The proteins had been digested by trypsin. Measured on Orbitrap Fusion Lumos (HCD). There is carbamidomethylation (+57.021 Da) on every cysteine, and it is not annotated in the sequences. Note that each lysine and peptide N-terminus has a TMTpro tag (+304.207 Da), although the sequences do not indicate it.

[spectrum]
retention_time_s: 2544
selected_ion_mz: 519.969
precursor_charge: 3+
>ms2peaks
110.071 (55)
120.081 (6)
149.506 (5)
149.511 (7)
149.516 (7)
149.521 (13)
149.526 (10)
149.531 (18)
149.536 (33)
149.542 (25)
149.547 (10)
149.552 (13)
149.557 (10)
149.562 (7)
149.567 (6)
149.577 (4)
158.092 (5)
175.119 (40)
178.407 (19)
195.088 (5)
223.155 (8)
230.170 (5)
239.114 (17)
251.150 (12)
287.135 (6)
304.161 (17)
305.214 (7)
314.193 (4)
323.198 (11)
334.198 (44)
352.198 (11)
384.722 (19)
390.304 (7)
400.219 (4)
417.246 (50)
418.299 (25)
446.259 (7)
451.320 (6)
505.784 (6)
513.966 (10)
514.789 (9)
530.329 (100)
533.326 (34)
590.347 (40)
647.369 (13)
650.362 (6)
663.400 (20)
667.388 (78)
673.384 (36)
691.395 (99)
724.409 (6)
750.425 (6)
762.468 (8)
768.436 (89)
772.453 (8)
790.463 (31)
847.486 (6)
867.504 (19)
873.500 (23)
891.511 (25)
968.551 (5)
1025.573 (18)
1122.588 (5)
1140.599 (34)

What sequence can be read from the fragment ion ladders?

For precursor m/z 519.969 and charge 3+: neutral mass 1556.885 Da.

y series (read from the C-terminus; start 19.018, water plus a proton):
y1 175.119: +156.101 = R
y2 304.161: +129.042 = E
y3 417.246: +113.085 = L/I
y4 530.329: +113.083 = L/I
y5 667.388: +137.059 = H
y6 768.436: +101.048 = T
y7 867.504: +99.068 = V
y8 968.551: +101.047 = T
y9 1025.573: +57.022 = G
y10 1140.599: +115.026 = D
From the last y ion to the intact peptide (MH+): 417.29 = L/I with the terminal +304.21

b ions read from the N-terminal end; the starting point is a proton (1.007):
b1 418.299: +417.292 = L/I with the terminal +304.21
b2 533.326: +115.027 = D
b3 590.347: +57.021 = G
b4 691.395: +101.048 = T
b5 790.463: +99.068 = V
b6 891.511: +101.048 = T

Calculated mass 1556.885 Da; matched peptide IDGTVTHLLER. Note that the steps do not separate L from I.

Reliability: 99%
Matched peaks: 175.12: y1; 304.16: y2; 417.25: y3; 530.33: y4; 667.39: y5; 334.20: y5(2+); 768.44: y6; 384.72: y6(2+); 867.50: y7; 968.55: y8; 1025.57: y9; 1140.60: y10; 418.30: b1; 533.33: b2; 590.35: b3; 691.40: b4; 790.46: b5; 891.51: b6; 514.79: b7(2+); 158.09: y1-17; 287.14: y2-17; 400.22: y3-17; 650.36: y5-17; 750.43: y6-18; 1122.59: y10-18; 673.38: b4-18; 772.45: b5-18; 873.50: b6-18; 505.78: b7-18(2+); 390.30: a1; 663.40: a4; 762.47: a5; 513.97: p-18(3+); 223.16: HL-28 internal; 239.11: TH internal; 251.15: HL internal; 352.20: THL internal; 110.07: immonium H; 305.21: whole tag